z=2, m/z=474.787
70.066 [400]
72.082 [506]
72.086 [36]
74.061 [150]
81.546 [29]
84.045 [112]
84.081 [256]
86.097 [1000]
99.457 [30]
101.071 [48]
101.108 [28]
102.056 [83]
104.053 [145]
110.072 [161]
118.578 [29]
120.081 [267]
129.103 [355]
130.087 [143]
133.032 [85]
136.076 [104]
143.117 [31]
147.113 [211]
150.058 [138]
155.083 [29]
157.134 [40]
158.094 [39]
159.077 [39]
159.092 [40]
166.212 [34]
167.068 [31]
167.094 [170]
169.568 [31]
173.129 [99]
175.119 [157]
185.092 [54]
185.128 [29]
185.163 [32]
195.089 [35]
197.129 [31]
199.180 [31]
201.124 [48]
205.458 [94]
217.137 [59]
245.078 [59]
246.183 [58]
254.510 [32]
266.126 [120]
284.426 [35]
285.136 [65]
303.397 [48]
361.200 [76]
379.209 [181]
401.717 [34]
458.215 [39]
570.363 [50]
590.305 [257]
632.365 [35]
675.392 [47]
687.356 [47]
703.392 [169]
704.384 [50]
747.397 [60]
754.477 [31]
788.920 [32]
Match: H[Carbamidomethyl]AIPNLVK
Est. probability: 55%
Close rivals: [Carbamidomethyl]-HAIPNLVK (30%)
Positional isomers that this scan does not fully resolve.
Fragment ions for the first candidate: 86.097 [imm. L/I] | 72.082 [imm. V] | 70.066 [imm. P] | 129.103 [y1-H2O] | 590.305 [b5] | 84.081 [imm. K-NH3] | 147.113 [y1] | 379.209 [b3] | 167.094 [a1] | 703.392 [b6] | 110.072 [imm. H] | 130.087 [y1-NH3] | 266.126 [b2] | 361.200 [b3-H2O] | 246.183 [y2] | 570.363 [y5] | 675.392 [a6] | 157.134 [int(AI-CO)] | 754.477 [y7] | 185.128 [int(AI)] | 101.108 [imm. K]

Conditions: The sample originates from Homo sapiens. Cleaved with trypsin. Fragmentation by HCD; spectra measured on Q Exactive HF.